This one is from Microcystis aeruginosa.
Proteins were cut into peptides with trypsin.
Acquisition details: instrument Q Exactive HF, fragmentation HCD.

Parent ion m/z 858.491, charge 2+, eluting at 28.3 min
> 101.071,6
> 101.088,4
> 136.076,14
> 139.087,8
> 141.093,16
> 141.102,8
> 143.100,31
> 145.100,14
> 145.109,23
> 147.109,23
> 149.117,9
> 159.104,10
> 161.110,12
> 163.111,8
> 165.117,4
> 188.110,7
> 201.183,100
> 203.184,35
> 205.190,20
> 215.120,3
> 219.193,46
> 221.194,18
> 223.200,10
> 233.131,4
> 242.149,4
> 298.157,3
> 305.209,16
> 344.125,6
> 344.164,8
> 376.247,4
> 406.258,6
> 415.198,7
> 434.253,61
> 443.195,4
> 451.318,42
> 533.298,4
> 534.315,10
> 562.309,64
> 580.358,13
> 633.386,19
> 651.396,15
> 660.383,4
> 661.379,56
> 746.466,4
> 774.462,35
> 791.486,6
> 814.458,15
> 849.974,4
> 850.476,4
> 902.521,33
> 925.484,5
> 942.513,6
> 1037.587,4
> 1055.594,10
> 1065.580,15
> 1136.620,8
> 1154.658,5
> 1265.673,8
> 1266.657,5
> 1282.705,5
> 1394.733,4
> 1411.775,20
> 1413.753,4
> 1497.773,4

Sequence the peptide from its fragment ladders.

A precursor at m/z 858.491 with charge 2+ means a neutral mass of 1714.967 Da.

Stepping through the y ions from the C-terminus, beginning from water plus a proton (19.018):
y1 451.318: +432.300 = K(+304.21)
y2 580.358: +129.040 = E
y3 651.396: +71.038 = A
y4 814.458: +163.062 = Y
y5 942.513: +128.055 = Q
y6 1055.594: +113.081 = L/I
y7 1154.658: +99.064 = V
y8 1282.705: +128.047 = Q
Last y -> MH+ (whole peptide): 433.27 = E with the terminal +304.21

Here is the b series, read from the N-terminus and starting from a proton (1.007):
b1 434.253: +433.246 = E with the terminal +304.21
b2 562.309: +128.056 = Q
b3 661.379: +99.070 = V
b4 774.462: +113.083 = L/I
b5 902.521: +128.059 = Q
b6 1065.580: +163.059 = Y
b7 1136.620: +71.040 = A
b8 1265.673: +129.053 = E
Difference between MH+ less water and the last b ion: 432.29 = K(+304.21)

Record: peptide (+304.21)-EQVLQYAEK(+304.21), matched; mass 1714.972 Da, calculated. These steps cannot tell L from I.

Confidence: 0.99
Assignments:
- Q immonium, 101.071
- Y immonium, 136.076
- internal LQ, 242.149
- cleaved tag, 305.209
- a(1)+, 406.258
- b(1)+, 434.253
- y(1)+, 451.318
- a(2)+, 534.315
- b(2)+, 562.309
- y(2)+, 580.358
- a(3)+, 633.386
- y(3)+, 651.396
- b(3)+, 661.379
- a(4)+, 746.466
- b(4)+, 774.462
- y(4)+, 814.458
- prec-NH3++, 849.974
- prec-NH3++ isotope, 850.476
- b(5)+, 902.521
- y(5)-NH3+, 925.484
- y(5)+, 942.513
- y(6)-H2O+, 1037.587
- y(6)+, 1055.594
- b(6)+, 1065.580
- b(7)+, 1136.620
- y(7)+, 1154.658
- b(8)+, 1265.673
- y(8)+, 1282.705